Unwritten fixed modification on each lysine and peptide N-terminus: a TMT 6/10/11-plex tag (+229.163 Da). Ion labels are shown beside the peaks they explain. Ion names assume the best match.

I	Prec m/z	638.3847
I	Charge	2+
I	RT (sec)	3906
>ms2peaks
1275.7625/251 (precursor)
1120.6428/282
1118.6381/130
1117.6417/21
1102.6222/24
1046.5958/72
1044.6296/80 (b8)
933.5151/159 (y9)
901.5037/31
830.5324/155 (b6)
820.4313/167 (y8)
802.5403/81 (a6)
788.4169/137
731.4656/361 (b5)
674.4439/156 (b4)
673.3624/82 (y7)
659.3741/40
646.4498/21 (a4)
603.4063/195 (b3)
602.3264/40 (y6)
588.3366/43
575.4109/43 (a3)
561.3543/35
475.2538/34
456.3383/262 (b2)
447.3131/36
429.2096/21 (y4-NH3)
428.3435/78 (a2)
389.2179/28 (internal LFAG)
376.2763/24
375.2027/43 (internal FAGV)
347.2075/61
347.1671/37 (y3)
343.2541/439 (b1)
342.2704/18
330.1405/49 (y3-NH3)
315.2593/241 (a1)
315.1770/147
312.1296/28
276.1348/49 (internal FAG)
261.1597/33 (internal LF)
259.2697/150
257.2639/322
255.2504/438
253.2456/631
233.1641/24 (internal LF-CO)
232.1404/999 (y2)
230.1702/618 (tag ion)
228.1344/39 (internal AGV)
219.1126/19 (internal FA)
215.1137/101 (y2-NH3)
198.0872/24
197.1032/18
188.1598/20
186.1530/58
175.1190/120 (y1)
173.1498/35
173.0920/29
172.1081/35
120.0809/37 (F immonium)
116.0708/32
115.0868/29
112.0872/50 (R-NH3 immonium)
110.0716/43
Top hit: LLFAGVVDGR
Conf.: tentative
Not ruled out: LIFAGVVDGR, tentative
Neutral mass: 1274.755 Da

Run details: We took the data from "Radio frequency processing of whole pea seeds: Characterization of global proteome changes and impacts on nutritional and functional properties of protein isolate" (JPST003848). Derived from Lathyrus oleraceus subsp. oleraceus. Digestion enzyme: trypsin. Tandem mass spectra were obtained on Q Exactive.